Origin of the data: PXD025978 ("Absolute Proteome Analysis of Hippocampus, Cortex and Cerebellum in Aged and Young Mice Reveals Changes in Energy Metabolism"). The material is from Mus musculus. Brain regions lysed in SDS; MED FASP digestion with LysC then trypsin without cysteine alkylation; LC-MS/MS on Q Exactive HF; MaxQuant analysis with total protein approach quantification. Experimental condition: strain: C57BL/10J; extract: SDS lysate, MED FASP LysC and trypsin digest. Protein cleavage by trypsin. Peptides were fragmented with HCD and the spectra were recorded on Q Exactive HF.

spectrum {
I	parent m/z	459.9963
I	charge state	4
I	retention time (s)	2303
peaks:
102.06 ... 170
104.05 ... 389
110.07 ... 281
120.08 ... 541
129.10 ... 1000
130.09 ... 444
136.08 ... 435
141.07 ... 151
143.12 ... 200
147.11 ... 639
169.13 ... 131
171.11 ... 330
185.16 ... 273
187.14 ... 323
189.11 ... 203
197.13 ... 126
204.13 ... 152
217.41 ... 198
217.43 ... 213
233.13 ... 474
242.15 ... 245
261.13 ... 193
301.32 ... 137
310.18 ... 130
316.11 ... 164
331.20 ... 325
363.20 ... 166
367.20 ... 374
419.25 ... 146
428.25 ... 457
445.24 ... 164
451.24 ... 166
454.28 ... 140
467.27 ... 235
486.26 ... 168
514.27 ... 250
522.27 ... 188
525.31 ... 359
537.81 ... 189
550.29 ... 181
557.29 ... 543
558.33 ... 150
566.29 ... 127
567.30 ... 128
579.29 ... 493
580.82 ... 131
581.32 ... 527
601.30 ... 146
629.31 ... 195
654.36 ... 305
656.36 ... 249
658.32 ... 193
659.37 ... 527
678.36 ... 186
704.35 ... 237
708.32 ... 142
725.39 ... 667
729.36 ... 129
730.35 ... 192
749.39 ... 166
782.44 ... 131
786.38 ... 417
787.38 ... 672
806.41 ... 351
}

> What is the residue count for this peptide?
18 amino acid residues.

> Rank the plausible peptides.
KPPSGIARPSTSGSFGYK 99%

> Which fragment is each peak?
{"120.08": "F immonium", "129.10": "y1-H2O", "130.09": "y1-NH3", "136.08": "Y immonium", "147.11": "y1", "242.15": "internal GIA", "310.18": "y2", "331.20": "b10(3+)", "367.20": "y3", "467.27": "b5", "514.27": "y4", "537.81": "b11-H2O(2+)", "581.32": "b12-H2O(2+)", "601.30": "y5", "629.31": "y12(2+)", "658.32": "y6", "806.41": "y16(2+)"}
Likely co-fragmented peptide: KLDEAVAEAHLGK, 3+, precursor 460.92. Ions: y2 204.13, y4 454.28, b4 486.26, y5 525.31, b5 557.29, y6 654.36, b6 656.36, y7 725.39